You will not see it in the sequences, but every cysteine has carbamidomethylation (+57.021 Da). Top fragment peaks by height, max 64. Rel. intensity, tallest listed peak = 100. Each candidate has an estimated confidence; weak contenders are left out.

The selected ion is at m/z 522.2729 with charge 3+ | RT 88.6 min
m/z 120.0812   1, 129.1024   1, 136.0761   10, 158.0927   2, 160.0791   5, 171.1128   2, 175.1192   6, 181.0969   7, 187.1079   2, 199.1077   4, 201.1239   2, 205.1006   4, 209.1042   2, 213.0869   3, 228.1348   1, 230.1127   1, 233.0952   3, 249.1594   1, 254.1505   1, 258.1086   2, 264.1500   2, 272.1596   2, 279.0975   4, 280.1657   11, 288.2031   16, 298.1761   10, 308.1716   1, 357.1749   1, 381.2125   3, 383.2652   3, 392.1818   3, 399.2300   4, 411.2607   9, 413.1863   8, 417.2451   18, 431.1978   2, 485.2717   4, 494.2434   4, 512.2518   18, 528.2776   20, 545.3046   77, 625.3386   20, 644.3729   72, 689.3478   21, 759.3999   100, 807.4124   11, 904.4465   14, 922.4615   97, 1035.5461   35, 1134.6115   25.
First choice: MTPTVLYDVQELR [confident, 99%]
Modified residues: none; Calculated mass: 1563.7967 Da; Intensity explained: 93%; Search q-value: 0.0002; From protein: Annexin A4 (ANXA4, P09525); Protein positions: 84-96; Protein's organism: Homo sapiens
Explained peaks:
imm. Y 136.0761
y1-NH3 158.0927
int TP-CO 171.1128
y1 175.1192
int TP-H2O 181.0969
int TP 199.1077
int TV 201.1239
a2 205.1006
int VQ 228.1348
int QE-CO 230.1127
b2 233.0952
int QE 258.1086
y4-H2O²⁺ 264.1500
int YD 279.0975
int PTV-H2O 280.1657
y2 288.2031
int PTV 298.1761
int VQE 357.1749
int LYD 392.1818
int PTVL 411.2607
b4-H2O 413.1863
y3 417.2451
b4 431.1978
b5-H2O 512.2518
y4-NH3 528.2776
y4 545.3046
b6-H2O 625.3386
y5 644.3729
int PTVLYD 689.3478
y6 759.3999
y7-H2O 904.4465
y7 922.4615
y8 1035.5461
y9 1134.6115

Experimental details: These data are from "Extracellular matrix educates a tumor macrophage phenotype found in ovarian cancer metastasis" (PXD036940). The sample analysed here came from Homo sapiens. Sample conditions: clinical group: ovarian cancer metastasis; extract: ECM enrichment, urea solubilization, trypsin digest. The digestion used trypsin. Mass spectrometer: Q Exactive.